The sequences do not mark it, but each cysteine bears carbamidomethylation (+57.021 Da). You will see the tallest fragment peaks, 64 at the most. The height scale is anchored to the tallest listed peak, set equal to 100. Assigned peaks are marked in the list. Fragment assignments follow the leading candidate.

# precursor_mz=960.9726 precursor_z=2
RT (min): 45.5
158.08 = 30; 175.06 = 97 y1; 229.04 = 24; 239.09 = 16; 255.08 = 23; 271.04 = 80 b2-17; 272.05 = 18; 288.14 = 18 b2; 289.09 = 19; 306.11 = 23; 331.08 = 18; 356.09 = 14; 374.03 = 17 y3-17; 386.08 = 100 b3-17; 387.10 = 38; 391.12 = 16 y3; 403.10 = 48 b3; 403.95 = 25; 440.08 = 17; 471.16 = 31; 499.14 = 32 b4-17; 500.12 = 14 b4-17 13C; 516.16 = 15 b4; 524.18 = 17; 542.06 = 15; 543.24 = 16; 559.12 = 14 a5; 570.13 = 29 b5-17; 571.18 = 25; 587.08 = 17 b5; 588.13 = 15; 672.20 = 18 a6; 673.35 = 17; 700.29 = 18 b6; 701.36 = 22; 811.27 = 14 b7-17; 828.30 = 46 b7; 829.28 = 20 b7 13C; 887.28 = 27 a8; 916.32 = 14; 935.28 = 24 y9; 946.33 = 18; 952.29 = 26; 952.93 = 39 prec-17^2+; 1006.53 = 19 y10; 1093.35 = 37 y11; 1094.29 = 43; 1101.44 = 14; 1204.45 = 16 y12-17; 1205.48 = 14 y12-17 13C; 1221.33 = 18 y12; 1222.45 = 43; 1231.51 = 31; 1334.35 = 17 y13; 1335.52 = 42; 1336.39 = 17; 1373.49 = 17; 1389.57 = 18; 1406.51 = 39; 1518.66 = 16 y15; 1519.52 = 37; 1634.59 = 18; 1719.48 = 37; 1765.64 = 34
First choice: MRDLALQSANGTNSASER
Conf.: 0.99
Alternative assignments: none
Modified residues: none
Calculated monoisotopic mass: 1919.9119 Da
Precursor error: +9.7 ppm
Bond coverage: 10 of 17
Protein match: Flagellin A (flaA, P0C6C3)

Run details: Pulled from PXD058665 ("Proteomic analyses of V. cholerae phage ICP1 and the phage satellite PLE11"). Species listed for the study: Vibrio cholerae O1 biovar El Tor str. N16961 and Vibrio phage ICP1_2006_E. Sample details: strain: ICP1_2006_Dha_E deltaCRISPR deltacas2-3; material: purified ICP1 virions; genotype: PLE-negative host; treatment: infection with ICP1_2006_Dha_E deltaCRISPR deltacas2-3 at MOI 2.5. Digestion was done with trypsin. MS/MS on Orbitrap Fusion Lumos, fragmentation by HCD. MS2 resolution: low (0.5 m/z tolerance).